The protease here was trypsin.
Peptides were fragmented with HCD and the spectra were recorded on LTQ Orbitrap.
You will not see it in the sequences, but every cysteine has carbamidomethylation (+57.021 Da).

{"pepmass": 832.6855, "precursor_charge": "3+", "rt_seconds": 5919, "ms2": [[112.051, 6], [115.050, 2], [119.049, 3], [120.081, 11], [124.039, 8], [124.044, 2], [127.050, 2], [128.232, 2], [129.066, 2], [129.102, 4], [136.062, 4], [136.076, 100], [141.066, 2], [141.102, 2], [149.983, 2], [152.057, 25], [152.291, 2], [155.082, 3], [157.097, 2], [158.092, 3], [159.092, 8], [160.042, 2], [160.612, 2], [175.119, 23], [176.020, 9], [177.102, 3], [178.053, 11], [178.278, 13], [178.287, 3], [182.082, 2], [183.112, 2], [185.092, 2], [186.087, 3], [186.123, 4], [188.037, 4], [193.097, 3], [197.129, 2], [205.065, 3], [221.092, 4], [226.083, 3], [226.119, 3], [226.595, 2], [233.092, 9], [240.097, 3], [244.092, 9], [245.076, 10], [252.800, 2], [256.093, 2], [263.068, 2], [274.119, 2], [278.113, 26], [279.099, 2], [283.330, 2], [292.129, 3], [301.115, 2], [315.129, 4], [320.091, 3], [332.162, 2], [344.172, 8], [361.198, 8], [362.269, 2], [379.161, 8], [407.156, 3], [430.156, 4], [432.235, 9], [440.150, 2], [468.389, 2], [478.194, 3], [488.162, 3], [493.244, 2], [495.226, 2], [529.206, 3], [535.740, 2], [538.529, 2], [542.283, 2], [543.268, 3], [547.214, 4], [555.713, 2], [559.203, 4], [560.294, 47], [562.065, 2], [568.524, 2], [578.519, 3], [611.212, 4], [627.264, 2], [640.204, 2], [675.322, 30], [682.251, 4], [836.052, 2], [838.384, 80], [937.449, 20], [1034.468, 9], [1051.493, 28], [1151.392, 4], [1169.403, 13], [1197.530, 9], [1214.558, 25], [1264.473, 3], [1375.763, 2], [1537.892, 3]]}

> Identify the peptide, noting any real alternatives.
GM(+15.99)DSGFAGGEDEIYNVYDQAWR
Estimated probability: 99%

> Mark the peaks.
internal GG 115.050
immonium F 120.081
internal AG 129.066
immonium Y 136.076
b2-CH4SO 141.066
y1-NH3 158.092
immonium W 159.092
y1 175.119
internal AGG 186.087
b2 205.065
internal DQ 244.092
internal ED 245.076
b3-CH4SO 256.093
internal M(+15.99)D 263.068
internal SGF-H2O 274.119
internal YN 278.113
internal YD 279.099
internal SGF 292.129
internal DQA 315.129
b3 320.091
y2-NH3 344.172
y2 361.198
internal YDQ 407.156
y3 432.235
internal YDQA 478.194
y4-H2O 542.283
y4-NH3 543.268
b6-CH4SO 547.214
y4 560.294
b6 611.212
y5 675.322
b7 682.251
y6 838.384
y7 937.449
y8-NH3 1034.468
y8 1051.493
b12-H2O 1151.392
b12 1169.403
y9-NH3 1197.530
y9 1214.558
b13-H2O 1264.473

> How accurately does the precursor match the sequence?
Theoretical m/z 832.6851; mass error +0.4 ppm.

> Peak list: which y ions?
y1, y2, y3, y4, y5, y6, y7, y8 and y9.

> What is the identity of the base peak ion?
It is immonium Y at m/z 136.076: the immonium ion of tyrosine.

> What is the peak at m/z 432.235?
At m/z 432.235 the ion is y3, which denotes the last 3 residues (AWR), charge 1+.